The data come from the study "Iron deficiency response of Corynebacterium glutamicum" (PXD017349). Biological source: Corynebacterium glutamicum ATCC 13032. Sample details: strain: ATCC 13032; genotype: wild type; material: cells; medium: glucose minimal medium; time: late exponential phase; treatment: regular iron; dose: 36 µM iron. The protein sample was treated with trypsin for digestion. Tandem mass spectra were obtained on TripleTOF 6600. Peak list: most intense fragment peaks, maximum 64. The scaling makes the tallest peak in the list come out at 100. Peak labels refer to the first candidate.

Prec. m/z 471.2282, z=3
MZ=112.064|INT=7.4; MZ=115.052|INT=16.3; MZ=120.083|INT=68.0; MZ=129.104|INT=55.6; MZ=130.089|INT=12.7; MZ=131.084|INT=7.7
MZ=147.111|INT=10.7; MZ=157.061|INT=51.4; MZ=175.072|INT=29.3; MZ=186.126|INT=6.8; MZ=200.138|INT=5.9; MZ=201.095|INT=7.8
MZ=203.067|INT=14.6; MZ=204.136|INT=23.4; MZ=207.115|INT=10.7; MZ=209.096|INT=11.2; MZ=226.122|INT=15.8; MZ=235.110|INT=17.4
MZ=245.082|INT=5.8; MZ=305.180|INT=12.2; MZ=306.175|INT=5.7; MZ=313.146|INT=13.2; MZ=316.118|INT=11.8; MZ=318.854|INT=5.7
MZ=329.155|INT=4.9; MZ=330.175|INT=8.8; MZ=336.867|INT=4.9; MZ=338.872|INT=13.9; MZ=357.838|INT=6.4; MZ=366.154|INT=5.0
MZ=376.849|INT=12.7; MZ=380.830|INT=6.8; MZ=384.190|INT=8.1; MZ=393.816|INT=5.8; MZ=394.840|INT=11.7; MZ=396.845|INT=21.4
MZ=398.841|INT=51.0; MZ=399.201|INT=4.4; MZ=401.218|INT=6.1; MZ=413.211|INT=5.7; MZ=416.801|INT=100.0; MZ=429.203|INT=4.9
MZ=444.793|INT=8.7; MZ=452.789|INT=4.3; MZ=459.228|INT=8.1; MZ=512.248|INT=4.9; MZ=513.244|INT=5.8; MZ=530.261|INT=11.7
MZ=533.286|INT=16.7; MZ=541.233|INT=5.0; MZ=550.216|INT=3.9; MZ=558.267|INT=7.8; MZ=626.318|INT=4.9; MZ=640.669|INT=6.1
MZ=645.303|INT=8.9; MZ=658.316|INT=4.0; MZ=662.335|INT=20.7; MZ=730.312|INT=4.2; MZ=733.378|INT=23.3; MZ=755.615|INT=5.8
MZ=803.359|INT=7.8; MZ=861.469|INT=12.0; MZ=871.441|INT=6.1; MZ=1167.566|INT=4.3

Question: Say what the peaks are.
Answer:
y1	147.111
y2	204.136
y3	305.180
y5	533.286
y6	662.335
y7	733.378
y8	861.469
b2	203.067
y6-NH3	645.303
a2	175.072
internal-SNK	330.175
imm F	120.083

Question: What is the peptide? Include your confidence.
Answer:
- SDFSNKAEDLTGK (confidence 99%)

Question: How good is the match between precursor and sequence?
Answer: The deviation from the calculated m/z of 471.2282 is +0.1 ppm.

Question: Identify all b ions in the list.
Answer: b2.

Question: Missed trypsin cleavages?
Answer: 1 in total, after K6.